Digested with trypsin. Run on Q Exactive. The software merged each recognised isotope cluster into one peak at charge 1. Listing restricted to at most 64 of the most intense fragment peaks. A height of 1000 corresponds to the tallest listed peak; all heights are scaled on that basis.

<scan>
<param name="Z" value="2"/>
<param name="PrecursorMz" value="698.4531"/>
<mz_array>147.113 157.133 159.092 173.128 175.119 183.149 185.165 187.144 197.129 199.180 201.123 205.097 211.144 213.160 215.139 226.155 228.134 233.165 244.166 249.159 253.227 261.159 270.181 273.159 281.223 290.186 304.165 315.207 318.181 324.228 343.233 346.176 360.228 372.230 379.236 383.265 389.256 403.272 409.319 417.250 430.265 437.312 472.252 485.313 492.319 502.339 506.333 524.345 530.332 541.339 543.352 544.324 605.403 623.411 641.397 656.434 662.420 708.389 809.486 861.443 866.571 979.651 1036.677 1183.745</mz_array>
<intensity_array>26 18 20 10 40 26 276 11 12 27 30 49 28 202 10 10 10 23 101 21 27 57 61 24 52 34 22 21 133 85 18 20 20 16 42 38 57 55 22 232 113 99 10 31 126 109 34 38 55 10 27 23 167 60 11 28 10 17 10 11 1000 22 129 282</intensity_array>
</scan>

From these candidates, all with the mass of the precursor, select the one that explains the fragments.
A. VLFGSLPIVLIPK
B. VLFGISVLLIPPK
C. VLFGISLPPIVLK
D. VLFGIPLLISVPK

Best fit: D
Count of matched b and y ions: 8 for A, 10 for B, 9 for C and 14 for D.

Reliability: 0.99
Fragment annotation: 147.113 [y1] | 173.128 [internal IS-28] | 183.149 [internal IP-28] | 185.165 [a2] | 197.129 [internal VP] | 201.123 [internal IS] | 205.097 [internal FG] | 211.144 [internal IP] | 213.160 [b2] | 226.155 [y2-18] | 233.165 [internal LF-28] | 244.166 [y2] | 261.159 [internal LF] | 318.181 [internal LFG] | 324.228 [internal IPL] | 343.233 [y3] | 360.228 [b3] | 389.256 [a4] | 417.250 [b4] | 430.265 [y4] | 437.312 [internal IPLL] | 502.339 [a5] | 524.345 [internal PLLIS] | 530.332 [b5] | 543.352 [y5] | 623.411 [internal PLLISV] | 656.434 [y6] | 866.571 [y8] | 979.651 [y9] | 1036.677 [y10] | 1183.745 [y11]